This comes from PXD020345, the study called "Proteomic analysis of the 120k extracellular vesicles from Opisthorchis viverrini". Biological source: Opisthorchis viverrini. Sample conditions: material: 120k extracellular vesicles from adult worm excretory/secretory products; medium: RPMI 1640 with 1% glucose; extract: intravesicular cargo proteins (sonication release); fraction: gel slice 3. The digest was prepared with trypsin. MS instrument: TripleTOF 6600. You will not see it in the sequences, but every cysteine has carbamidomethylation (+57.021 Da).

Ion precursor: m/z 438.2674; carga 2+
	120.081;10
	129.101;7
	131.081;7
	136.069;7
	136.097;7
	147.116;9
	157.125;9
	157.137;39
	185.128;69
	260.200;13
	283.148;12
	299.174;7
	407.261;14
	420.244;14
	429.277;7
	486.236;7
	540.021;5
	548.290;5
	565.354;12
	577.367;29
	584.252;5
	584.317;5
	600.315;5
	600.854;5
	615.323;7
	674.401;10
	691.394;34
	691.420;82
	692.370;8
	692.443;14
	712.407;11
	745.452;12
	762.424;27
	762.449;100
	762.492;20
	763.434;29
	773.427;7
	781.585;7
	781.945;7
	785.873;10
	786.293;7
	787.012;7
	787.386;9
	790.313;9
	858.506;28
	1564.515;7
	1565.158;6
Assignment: IANGIFLK (99%)
Theoretical neutral mass: 874.5276 Da
Mass error: -8.4 ppm
Matched intensity: 55%
Bonds covered: 6 of 7
Observed mass: 874.520 Da
Peaks accounted for:
147.116: y1 +K
260.200: y2 +L
407.261: y3 +F
577.367: y5 +GI
691.420: y6 +N
762.449: y7 +A
185.128: b2 +IA
299.174: b3 +N
129.101: y1-H2O
674.401: y6-NH3
745.452: y7-NH3
712.407: b7-NH3
157.137: a2
429.277: p-H2O^2
120.081: imm F